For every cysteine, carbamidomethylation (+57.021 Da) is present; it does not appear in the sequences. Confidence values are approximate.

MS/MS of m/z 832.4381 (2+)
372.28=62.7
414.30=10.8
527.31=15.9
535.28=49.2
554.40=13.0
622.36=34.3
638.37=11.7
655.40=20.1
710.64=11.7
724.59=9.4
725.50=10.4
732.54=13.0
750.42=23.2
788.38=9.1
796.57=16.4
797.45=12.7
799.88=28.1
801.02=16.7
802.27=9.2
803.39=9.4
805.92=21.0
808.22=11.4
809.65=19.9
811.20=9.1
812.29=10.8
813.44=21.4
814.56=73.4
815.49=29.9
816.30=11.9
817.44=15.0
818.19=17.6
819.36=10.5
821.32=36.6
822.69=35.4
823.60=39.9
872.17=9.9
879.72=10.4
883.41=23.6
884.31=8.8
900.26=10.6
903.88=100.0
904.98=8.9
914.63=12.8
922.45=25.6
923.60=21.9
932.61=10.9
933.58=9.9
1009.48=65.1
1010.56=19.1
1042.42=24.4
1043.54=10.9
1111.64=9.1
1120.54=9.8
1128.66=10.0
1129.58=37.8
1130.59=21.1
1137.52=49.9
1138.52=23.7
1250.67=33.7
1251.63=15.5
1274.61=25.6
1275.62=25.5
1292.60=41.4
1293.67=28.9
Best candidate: VTNVLQSTAQSYPQK (confidence 0.99)
Modified residues: none
Calculated monoisotopic mass: 1662.8577 Da
Mass error: +2.4 ppm
Residues the ladder does not order: V1-T2, N3-V4, P13-K15
Peak annotations: 372.28 = y3 | 535.28 = y4 | 622.36 = y5 | 750.42 = y6 | 821.32 = y7 | 922.45 = y8 | 1009.48 = y9 | 1137.52 = y10 | 1250.67 = y11 | 732.54 = y13++ | 414.30 = b4 | 527.31 = b5 | 655.40 = b6 | 914.63 = b9 | 1042.42 = b10 | 1129.58 = b11 | 1292.60 = b12 | 803.39 = y7-H2O | 1120.54 = y10-NH3 | 638.37 = b6-NH3 | 1111.64 = b11-H2O | 1274.61 = b12-H2O | 823.60 = precursor-H2O++ | 1010.56 = y9 isotope | 1043.54 = b10 isotope | 1130.59 = b11 isotope | 1138.52 = y10 isotope | 1251.63 = y11 isotope | 1293.67 = b12 isotope

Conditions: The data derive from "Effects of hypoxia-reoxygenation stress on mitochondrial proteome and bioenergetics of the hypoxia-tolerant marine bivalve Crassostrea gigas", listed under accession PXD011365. Origin (species): Magallana gigas. Sample conditions: material: gill mitochondria; extract: phosphoprotein-enriched mitochondrial proteins. The sample was digested using trypsin. Low-resolution MS/MS; allow 0.5 m/z on fragment masses.